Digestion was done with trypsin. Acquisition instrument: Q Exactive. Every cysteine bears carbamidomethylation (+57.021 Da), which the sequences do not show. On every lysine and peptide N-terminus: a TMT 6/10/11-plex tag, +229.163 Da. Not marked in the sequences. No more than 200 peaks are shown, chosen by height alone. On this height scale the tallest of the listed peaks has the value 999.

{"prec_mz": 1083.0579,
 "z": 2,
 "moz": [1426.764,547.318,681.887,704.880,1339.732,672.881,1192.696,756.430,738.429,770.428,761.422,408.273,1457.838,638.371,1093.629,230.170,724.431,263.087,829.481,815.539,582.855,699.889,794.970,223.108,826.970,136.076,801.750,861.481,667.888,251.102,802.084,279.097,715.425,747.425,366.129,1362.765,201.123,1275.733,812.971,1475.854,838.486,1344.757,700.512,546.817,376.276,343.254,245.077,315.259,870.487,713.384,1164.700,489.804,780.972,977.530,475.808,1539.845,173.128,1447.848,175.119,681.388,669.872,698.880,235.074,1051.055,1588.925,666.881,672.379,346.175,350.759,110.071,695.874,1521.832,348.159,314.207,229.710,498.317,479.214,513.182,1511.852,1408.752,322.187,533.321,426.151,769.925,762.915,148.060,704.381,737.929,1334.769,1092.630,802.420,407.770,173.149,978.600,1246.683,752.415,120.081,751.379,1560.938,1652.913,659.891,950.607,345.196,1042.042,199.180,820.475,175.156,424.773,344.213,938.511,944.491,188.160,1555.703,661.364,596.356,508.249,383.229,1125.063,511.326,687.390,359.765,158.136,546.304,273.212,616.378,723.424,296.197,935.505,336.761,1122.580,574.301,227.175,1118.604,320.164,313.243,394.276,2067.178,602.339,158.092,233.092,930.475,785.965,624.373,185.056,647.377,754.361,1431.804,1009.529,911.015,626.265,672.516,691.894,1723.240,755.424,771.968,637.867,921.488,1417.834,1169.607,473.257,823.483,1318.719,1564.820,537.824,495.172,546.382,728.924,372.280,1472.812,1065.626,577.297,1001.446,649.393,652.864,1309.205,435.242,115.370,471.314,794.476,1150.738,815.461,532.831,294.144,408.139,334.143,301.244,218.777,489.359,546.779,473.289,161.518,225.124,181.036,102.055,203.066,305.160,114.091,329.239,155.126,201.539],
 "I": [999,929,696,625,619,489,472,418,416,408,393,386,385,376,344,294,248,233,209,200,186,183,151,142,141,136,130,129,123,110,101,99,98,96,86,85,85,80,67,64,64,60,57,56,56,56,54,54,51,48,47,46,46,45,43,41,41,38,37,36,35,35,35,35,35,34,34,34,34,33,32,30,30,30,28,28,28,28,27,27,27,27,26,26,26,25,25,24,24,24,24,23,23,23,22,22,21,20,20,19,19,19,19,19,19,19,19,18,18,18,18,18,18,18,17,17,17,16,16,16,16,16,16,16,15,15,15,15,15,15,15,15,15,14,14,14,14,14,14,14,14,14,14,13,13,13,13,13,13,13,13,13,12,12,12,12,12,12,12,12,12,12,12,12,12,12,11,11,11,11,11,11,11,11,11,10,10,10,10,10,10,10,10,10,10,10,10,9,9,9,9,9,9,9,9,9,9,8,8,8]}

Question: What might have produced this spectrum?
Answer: IKDYDVM(+15.99)SLISYDE - 0.99

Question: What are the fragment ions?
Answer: 148.060 [y1], 263.087 [y2], 426.151 [y3], 513.182 [y4], 626.265 [y5], 343.254 [b1], 700.512 [b2], 815.539 [b3], 978.600 [b4], 1093.629 [b5], 1192.696 [b6], 1339.732 [b7], 1426.764 [b8], 1539.845 [b9], 770.428 [b9(2+)], 826.970 [b10(2+)], 870.487 [b11(2+)], 1009.529 [b13(2+)], 245.077 [y2-H2O], 408.139 [y3-H2O], 495.172 [y4-H2O], 1275.733 [b7-CH4SO], 661.364 [b7-H2O(2+)], 1362.765 [b8-CH4SO], 1408.752 [b8-H2O], 704.880 [b8-H2O(2+)], 1475.854 [b9-CH4SO], 1521.832 [b9-H2O], 761.422 [b9-H2O(2+)], 1588.925 [b10-CH4SO], 861.481 [b11-H2O(2+)], 315.259 [a1], 672.516 [a2], 950.607 [a4], 1164.700 [a6], 1511.852 [a9], 1051.055 [precursor-CH4SO(2+)], 296.197 [int SLI-H2O], 314.207 [int SLI], 334.143 [int VM(+15.99)S], 348.159 [int M(+15.99)SL], 366.129 [int SYD], 479.214 [int ISYD], 751.379 [int KDYD], 102.055 [imm(E)], 136.076 [imm(Y)], 230.170 [intact tag]

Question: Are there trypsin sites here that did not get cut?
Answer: 1 missed, following K2.

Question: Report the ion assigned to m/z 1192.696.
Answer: Identity of m/z 1192.696: b6 - the first 6 residues (IKDYDV), charge 1+.

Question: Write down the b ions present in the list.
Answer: b1, b2, b3, b4, b5, b6, b7, b8, b9, b10, b11 and b13.